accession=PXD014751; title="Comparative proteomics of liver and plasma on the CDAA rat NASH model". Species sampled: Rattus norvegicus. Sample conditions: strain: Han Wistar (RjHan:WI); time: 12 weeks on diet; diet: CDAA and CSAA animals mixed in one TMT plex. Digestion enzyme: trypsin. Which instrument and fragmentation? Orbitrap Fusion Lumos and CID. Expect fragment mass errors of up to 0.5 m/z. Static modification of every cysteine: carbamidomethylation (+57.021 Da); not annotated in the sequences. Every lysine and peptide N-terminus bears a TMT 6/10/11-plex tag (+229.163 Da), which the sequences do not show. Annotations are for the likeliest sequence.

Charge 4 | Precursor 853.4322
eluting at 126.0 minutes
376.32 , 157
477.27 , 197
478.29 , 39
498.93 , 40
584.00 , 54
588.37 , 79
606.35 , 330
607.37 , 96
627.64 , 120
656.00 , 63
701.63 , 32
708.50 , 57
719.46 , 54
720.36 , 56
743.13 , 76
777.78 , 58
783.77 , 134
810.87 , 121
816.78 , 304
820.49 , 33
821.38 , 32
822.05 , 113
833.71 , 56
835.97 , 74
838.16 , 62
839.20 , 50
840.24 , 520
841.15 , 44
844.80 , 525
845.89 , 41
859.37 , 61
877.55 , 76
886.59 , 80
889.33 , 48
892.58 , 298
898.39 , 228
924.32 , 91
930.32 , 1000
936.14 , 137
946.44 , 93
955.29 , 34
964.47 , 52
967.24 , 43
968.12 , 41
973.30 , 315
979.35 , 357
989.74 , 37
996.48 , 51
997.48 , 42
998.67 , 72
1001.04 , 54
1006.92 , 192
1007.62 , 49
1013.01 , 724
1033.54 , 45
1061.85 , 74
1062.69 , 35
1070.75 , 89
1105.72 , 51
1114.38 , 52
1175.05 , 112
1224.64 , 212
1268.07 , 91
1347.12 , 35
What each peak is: y1+ (376.32), y3+ (606.35), y4+ (719.46), y5+ (820.49), y6+ (877.55), y7+ (964.47), y13++ (898.39), y14++ (955.29), y15++ (998.67), y17++ (1070.75), y18++ (1114.38), b5+ (720.36), b7+ (996.48), b19++ (1175.05), b21++ (1268.07), y3-H2O+ (588.37), y2+ or b2+ (477.27), y3+ 13C (607.37)
Leading candidate: SCSGVEFSTSGSSNTDTGKVSGTLETK (prob. 99%)
Modified residues: only the fixed ones
Monoisotopic mass: 3409.7127 Da
Precursor mass error: -3.8 ppm
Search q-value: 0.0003
Neutral mass: 3409.700 Da
Residues the ladder does not order: S1-V5, E6-F7, S8-T9, G11-S12, T15-K19, E25-T26